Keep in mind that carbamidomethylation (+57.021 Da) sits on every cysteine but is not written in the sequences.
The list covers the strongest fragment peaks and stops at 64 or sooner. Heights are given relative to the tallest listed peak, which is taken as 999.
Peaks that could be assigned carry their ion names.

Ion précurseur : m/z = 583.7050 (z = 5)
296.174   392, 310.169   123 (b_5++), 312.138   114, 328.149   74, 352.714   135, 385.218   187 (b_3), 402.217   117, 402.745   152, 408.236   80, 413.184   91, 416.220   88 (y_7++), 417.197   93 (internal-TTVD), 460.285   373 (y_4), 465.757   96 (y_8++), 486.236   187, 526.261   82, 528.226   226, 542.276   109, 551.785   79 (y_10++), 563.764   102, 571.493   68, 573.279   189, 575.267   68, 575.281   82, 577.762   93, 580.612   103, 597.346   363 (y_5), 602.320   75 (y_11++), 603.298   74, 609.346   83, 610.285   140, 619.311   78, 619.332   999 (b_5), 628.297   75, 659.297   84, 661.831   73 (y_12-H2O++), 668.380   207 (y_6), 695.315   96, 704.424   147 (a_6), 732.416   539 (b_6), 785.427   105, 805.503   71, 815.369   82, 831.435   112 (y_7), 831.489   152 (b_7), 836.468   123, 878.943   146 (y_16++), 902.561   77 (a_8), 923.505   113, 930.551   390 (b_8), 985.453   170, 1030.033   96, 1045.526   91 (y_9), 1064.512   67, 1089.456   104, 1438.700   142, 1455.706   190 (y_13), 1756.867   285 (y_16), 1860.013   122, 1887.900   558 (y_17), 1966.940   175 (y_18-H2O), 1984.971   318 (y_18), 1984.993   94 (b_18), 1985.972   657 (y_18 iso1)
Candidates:
  LDRPHLVVPMTTVDHTGDVYAHALTR (confidence 0.99)
Calculated mass: 2913.4919 Da | Cleavages seen: 16 of 25 | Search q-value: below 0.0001 | Species: Caulobacter vibrioides | Observed mass: 2913.489 Da | Order taken from the database: L1-R3, P4-H5, T11-V13, D14-H15, A23-R26

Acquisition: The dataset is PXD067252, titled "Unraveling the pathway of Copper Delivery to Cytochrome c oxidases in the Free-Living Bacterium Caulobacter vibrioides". The specimen is from Caulobacter vibrioides NA1000. Recorded for this sample: strain: NA1000; material: whole cells. The protein sample was treated with trypsin for digestion. MS/MS acquired on timsTOF Pro.